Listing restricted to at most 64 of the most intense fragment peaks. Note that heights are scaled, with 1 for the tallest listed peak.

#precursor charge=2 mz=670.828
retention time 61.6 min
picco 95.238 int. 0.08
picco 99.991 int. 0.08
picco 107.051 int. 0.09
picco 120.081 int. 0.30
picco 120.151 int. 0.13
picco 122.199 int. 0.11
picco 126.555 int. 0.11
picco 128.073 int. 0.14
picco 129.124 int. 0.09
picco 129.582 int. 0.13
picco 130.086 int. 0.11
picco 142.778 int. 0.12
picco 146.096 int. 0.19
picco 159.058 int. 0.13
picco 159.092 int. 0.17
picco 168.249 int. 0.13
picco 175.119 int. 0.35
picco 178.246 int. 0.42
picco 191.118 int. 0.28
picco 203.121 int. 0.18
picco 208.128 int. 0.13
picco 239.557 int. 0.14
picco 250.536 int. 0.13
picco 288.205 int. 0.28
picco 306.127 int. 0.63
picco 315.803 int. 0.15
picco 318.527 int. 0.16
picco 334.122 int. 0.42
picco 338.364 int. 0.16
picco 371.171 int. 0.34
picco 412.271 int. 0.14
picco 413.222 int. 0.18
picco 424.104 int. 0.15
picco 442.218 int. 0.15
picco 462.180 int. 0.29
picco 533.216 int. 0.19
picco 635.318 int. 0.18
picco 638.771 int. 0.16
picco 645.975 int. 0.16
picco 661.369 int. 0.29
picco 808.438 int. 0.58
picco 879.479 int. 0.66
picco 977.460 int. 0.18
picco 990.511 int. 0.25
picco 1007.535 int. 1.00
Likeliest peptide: [+26.0157]-FC[+57.0215]QAFMLELR (prob. 90%)
Modifications: an acetaldehyde adduct on the N-terminus and carbamidomethylation on C2
Calculated mass: 1339.6417 Da
Intensity explained: 52%
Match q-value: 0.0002
Neutral mass: 1339.641 Da
Order taken from the database: F1-C2, M6-E8
Peaks accounted for: 1007.535 is y8+, 879.479 is y7+, 306.127 is a2+, 808.438 is y6+, 334.122 is b2+, 175.119 is y1+, 120.081 is immonium F, 661.369 is y5+, 462.180 is b3+, 288.205 is y2+, 990.511 is y8-NH3+, 146.096 is a1+, 533.216 is b4+

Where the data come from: The sample material stems from Prevotella intermedia ATCC 25611 = DSM 20706. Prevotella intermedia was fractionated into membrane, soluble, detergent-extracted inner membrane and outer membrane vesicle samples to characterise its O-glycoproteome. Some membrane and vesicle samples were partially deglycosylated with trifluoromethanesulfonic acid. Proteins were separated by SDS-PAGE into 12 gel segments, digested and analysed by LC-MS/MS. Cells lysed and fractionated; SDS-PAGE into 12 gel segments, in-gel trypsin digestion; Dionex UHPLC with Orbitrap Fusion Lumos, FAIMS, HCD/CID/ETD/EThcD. Sample conditions: strain: ATCC 25611. Proteins were digested with trypsin. Acquired on Orbitrap Fusion Lumos.